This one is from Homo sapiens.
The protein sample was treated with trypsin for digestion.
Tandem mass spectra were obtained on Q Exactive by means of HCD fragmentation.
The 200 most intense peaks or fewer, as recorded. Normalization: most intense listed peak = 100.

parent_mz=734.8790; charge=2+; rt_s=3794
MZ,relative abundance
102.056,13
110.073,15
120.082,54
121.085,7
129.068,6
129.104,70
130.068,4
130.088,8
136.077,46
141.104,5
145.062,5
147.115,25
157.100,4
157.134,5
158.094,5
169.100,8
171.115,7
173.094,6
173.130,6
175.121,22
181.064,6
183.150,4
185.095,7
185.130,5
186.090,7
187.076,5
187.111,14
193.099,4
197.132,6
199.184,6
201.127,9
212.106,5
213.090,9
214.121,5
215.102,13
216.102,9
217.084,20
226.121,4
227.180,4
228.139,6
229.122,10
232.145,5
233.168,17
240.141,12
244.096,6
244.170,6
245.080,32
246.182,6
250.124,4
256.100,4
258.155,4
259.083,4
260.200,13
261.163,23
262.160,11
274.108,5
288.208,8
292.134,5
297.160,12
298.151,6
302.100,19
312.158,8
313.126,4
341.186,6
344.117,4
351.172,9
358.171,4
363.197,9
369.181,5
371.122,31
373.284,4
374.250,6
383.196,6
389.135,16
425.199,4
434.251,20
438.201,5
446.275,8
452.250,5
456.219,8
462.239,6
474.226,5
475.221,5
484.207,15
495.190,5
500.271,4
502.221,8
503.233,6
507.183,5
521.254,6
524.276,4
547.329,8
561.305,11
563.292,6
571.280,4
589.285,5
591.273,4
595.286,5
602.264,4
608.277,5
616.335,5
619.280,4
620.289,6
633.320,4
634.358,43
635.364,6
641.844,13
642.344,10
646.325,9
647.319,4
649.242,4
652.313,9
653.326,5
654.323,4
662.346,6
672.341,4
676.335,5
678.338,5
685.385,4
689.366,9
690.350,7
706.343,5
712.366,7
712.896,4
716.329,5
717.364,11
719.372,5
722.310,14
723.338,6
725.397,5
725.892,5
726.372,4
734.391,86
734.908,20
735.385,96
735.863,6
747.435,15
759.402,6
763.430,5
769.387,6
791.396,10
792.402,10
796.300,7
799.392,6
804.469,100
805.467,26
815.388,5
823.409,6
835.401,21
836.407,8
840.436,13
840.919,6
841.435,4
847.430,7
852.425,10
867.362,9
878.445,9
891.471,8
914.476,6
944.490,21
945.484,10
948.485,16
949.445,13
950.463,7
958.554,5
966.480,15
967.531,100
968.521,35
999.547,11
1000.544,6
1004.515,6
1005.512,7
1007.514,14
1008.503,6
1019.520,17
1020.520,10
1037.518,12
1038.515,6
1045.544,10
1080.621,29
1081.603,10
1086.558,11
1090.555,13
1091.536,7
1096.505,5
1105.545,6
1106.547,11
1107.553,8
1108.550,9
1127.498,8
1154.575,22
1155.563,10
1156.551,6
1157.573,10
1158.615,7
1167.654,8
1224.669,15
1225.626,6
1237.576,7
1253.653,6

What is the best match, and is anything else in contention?
DEGSLYGLSIATSR
How sure: 0.99
Runners-up: none

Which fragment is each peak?
175.121 y_1; 363.197 y_3; 547.329 y_5; 634.358 y_6; 747.435 y_7; 804.469 y_8; 967.531 y_9; 1080.621 y_10; 1167.654 y_11; 1224.669 y_12; 245.080 b_2; 302.100 b_3; 389.135 b_4; 502.221 b_5; 722.310 b_7; 835.401 b_8; 1106.547 b_11; 158.094 y_1-17; 371.122 b_4-18; 484.207 b_5-18; 217.084 a_2; 274.108 a_3; 474.226 a_5; 726.372 precursor-17^2; 102.056 E immonium; 136.077 Y immonium; 635.364 y_6 isotope; 805.467 y_8 isotope; 836.407 b_8 isotope; 1107.553 b_11 isotope; 1108.550 b_11 2nd isotope